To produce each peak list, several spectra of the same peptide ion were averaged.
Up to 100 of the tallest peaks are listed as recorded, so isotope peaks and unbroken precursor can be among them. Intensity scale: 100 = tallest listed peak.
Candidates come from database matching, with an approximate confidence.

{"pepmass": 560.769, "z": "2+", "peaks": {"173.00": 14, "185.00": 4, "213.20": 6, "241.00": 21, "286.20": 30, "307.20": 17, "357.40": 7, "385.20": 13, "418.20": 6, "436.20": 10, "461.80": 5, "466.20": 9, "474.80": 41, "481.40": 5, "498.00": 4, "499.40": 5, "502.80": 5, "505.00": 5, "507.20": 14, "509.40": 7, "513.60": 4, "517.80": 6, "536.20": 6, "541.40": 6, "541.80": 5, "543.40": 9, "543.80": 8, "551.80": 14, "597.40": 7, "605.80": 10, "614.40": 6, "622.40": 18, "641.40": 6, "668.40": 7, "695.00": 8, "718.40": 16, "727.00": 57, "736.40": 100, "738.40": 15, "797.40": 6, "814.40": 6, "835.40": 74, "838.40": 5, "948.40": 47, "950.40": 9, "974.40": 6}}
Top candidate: TAIVNDAEC(cam)K
Est. probability: 99%
Lower-ranked matches: none in contention
Modifications: carbamidomethylation on C9 | Chemical formula: C45H77N13O18S | Monoisotopic mass: 1119.5230 Da | Matched intensity: 67% | Backbone bonds with an ion: 8 of 9
Peaks accounted for:
173.00 b2
286.20 b3
307.20 y2
357.40 a4
385.20 b4
436.20 y3
474.80 y8²⁺
481.40 b5-H2O
499.40 b5
507.20 y4
551.80 prec-H2O²⁺
597.40 b6-NH3
614.40 b6
622.40 y5
668.40 b7-NH3
718.40 y6-H2O
736.40 y6
797.40 b8-NH3
814.40 b8
835.40 y7
948.40 y8
974.40 b9

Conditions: The sample analysed here came from Danio rerio. Spectra were acquired by CID fragmentation. Fragment m/z values are accurate only to about 0.5.